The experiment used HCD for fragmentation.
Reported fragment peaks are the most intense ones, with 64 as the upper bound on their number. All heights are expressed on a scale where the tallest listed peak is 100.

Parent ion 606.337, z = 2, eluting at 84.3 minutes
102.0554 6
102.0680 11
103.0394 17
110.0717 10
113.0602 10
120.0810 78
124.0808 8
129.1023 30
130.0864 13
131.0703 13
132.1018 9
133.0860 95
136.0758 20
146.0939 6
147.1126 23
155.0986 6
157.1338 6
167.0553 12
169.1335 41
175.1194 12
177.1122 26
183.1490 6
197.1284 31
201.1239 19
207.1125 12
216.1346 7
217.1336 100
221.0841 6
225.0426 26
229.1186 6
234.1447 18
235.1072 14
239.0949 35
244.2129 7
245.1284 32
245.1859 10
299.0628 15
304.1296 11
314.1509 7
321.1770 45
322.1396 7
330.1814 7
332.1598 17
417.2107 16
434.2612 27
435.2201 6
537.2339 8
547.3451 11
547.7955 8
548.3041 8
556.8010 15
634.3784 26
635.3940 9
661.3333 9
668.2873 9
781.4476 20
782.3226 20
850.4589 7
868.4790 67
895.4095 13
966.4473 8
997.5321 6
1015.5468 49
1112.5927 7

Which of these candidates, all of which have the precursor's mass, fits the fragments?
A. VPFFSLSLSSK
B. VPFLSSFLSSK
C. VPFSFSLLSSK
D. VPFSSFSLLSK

Answer C: VPFSFSLLSSK. The b and y ion matches total 10 for A, 9 for B, 12 for C and 9 for D.

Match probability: 0.99
Identified fragments:
217.1336 internal PF-CO
120.0810 Imm-F
868.4790 y8
1015.5468 y9
321.1770 y3
169.1335 a2
245.1284 internal PF
197.1284 b2
129.1023 y1-H2O
434.2612 y4
634.3784 y6
147.1126 y1
781.4476 y7
201.1239 internal SL
234.1447 y2
332.1598 internal PFS
556.8010 y10^2+
235.1072 internal FS
130.0864 y1-NH3
207.1125 internal FS-CO
547.3451 y5
304.1296 internal SFS-H2O
547.7955 y10-H2O^2+
1112.5927 y10
314.1509 internal PFS-H2O
216.1346 y2-H2O
850.4589 y8-H2O
322.1396 internal SFS
997.5321 y9-H2O